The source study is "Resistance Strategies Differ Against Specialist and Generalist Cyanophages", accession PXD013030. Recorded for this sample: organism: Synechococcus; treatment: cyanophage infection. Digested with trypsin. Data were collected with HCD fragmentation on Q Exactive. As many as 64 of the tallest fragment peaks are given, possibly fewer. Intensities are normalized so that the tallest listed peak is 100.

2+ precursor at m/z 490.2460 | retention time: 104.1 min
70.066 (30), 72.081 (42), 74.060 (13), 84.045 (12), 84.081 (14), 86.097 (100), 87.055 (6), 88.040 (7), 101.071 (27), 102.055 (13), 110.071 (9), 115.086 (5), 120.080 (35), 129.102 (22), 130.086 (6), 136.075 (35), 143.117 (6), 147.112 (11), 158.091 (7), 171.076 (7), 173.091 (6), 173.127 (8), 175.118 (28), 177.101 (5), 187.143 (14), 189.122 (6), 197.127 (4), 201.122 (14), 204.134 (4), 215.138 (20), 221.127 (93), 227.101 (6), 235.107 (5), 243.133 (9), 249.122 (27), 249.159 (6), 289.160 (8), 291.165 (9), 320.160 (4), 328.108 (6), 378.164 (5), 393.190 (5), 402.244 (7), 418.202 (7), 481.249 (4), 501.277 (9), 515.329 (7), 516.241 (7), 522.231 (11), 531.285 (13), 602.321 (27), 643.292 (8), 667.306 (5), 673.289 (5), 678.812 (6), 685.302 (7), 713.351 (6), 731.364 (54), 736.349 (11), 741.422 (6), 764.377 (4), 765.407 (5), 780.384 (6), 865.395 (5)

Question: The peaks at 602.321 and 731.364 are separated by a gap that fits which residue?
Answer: The residue matching the gap of 129.043 is glutamate (E), residue mass 129.043.

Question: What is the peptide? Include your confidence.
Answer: TFEALQDR, 99%

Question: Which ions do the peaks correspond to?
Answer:
86.097 → imm. L/I
221.127 → a2
731.364 → y6
120.080 → imm. F
175.118 → y1
249.122 → b2
101.071 → imm. Q
602.321 → y5
531.285 → y4
74.060 → a1
102.055 → imm. E
84.045 → imm. E-18
418.202 → y3
88.040 → imm. D
158.091 → y1-17
713.351 → y6-18
378.164 → b3